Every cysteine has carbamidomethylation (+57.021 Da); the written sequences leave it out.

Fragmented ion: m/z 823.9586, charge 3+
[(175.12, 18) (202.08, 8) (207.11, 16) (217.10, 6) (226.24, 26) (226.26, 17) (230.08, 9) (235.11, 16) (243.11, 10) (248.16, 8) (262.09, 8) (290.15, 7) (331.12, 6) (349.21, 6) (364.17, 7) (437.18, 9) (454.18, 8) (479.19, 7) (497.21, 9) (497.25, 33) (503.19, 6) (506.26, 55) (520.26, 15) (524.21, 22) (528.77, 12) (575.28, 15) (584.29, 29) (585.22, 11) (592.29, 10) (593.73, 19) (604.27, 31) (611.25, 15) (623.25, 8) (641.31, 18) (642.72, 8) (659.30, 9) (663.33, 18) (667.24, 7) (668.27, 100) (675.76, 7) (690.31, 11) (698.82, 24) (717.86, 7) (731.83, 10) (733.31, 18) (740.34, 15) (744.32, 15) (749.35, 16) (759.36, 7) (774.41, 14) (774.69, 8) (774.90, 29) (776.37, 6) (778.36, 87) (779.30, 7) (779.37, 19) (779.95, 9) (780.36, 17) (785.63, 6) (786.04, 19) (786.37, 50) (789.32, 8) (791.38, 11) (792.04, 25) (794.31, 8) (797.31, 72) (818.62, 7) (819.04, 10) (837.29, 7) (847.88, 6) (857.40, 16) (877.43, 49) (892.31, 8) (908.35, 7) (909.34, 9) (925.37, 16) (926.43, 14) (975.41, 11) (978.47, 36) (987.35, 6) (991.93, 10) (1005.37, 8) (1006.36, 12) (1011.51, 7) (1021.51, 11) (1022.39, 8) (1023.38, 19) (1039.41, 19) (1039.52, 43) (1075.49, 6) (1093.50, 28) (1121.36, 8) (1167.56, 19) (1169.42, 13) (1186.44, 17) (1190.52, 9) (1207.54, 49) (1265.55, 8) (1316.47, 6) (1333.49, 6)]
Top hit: FSFDGS(+79.97)GNDNYM(+15.99)NQEGSSM(+15.99)DR (highly likely)
PTMs: phosphorylation on S6, oxidation on M12 and oxidation on M19; Elemental formula: C95H137N28O44PS2; Calculated monoisotopic mass: 2468.8522 Da; Error: +0.7 ppm; Explained intensity: 33%; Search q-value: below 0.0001; Protein match: Sucrose-phosphate synthase 1 (SPS1, Q94BT0); Protein positions: 705-725; Residues the ladder does not order: F1-S2, F3-D4, G5-N10
Matched peaks:
ion	m/z
y1	175.12
a2	207.11
b2-H2O	217.10
b2	235.11
y2	290.15
b3-H2O	364.17
y3	437.18
y8-H2O(2+)	454.18
b4-H2O	479.19
b4	497.21
y4	524.21
y10-NH3(2+)	585.22
y10(2+)	593.73
y6-CH4SO	604.27
y5	611.25
b6-H3PO4	623.25
y6	668.27
y7-CH4SO	733.31
y7-H2O	779.30
b8-H3PO4	794.31
y7	797.31
y8-NH3	908.35
b9-H3PO4	909.34
y8	925.37
y9-CH4SO	975.41
y9-NH3	1022.39
b10-H3PO4	1023.38
y9	1039.41
b10	1121.36
y10-NH3	1169.42
y10	1186.44
b12-H3PO4	1333.49

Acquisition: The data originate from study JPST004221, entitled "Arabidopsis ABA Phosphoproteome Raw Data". The sample was sourced from Arabidopsis thaliana. The sample: strain: Col-0; genotype: wild type; material: shoot; treatment: abscisic acid (ABA); dose: 50 µM; time: 90 min; extract: phosphopeptide enrichment (HAMMOC). Protease used: trypsin. Measured on Q Exactive (HCD).